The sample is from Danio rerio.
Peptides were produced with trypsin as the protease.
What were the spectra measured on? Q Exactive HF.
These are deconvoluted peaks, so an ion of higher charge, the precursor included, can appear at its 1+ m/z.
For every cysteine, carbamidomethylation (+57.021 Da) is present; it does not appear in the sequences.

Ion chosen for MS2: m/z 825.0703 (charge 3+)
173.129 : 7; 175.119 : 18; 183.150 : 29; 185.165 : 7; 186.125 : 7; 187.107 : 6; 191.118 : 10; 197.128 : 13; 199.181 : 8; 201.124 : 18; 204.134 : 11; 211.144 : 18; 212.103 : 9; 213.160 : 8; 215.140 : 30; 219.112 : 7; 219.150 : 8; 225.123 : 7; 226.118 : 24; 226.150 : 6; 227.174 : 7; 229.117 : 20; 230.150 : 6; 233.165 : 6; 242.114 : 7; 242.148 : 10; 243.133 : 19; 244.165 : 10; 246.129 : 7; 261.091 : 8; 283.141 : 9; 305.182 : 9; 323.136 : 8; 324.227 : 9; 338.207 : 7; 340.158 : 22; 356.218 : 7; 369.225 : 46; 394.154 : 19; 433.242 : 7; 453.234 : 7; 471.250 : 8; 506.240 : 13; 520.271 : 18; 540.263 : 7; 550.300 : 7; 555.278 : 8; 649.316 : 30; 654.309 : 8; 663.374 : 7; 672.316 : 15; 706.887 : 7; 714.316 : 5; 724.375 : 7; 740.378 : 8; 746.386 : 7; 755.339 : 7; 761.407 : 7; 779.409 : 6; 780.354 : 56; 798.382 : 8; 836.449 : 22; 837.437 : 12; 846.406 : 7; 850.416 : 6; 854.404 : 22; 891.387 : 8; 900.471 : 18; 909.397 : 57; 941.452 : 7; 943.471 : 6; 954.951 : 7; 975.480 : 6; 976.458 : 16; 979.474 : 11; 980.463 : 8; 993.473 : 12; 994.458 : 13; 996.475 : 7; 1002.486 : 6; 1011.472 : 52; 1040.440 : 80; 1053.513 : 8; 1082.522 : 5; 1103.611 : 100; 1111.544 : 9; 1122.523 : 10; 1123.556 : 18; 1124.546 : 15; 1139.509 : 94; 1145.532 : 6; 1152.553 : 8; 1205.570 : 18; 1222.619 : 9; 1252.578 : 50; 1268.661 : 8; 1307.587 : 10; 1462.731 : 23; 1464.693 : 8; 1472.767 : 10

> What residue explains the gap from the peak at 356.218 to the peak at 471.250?
Gap 115.032: aspartate (D), residue mass 115.027.

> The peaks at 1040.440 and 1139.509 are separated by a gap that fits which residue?
They sit 99.069 apart, and that matches valine (V) (residue mass 99.068).

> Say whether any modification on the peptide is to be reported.
None.

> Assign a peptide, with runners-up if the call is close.
EIIDSNPNQPLIVMEMESGASAK
Certainty: 0.99

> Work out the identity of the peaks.
PL-28 internal 183.150
IV-28 internal 185.165
II-28 internal 199.181
y2-17 201.124
PL internal 211.144
NP internal 212.103
IV internal 213.160
a2 215.140
b2-18 225.123
QP internal 226.118
II internal 227.174
ID internal 229.117
b2 243.133
ME internal 261.091
y3 305.182
PLI internal 324.227
b3-18 338.207
b3 356.218
y5 433.242
b4-18 453.234
b4 471.250
y6 520.271
b5-18 540.263
PNQPL internal 550.300
y7 649.316
b6-18 654.309
b6 672.316
y8 780.354
y9-18 891.387
y9 909.397
b9-18 993.473
b9-17 994.458
b9 1011.472
y10 1040.440
y11 1139.509
y12 1252.578
y14 1462.731

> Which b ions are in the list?
b2, b3, b4, b6 and b9.

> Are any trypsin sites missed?
Zero missed sites.